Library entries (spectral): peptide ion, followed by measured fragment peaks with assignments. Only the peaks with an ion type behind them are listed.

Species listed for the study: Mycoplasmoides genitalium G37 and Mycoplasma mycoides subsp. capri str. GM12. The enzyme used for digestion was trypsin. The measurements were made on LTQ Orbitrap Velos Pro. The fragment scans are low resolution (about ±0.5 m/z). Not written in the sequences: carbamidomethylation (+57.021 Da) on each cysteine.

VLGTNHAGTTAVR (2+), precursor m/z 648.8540
345.3/4% y(3)
446.4/8% y(4)
514.5/11% y(10) 2+
534.1/32% y(11)-H2O 2+
543.1/100% y(11) 2+
547.4/5% y(5)
586.5/5% y(6)-H2O
594.5/7% a(6)
599.6/38% y(12) 2+
604.5/52% y(6)
622.6/23% b(6)
623.5/7% b(6) isotope
640.3/92% parent-H2O 2+
675.5/46% y(7)
693.5/22% b(7)
694.5/9% b(7) isotope
812.7/30% y(8)
813.7/10% y(8) isotope
926.7/20% y(9)
927.7/9% y(9) isotope
1084.8/22% y(11)
1085.8/11% y(11) isotope
1122.8/19% b(12)
Certainty: 99%

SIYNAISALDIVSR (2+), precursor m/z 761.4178
474.3/11% y(4)
531.3/19% b(5)-H2O
549.3/21% b(5)
589.3/31% y(5)
644.4/14% b(6)-H2O
661.4/24% y(12) 2+
702.4/37% y(6)
773.6/23% y(7)
802.4/12% b(8)-H2O
860.5/100% y(8)
915.5/14% b(9)-H2O
933.5/14% b(9)
973.6/47% y(9)
1044.6/16% y(10)
1161.8/10% b(11)
1260.9/11% b(12)
Certainty: 99%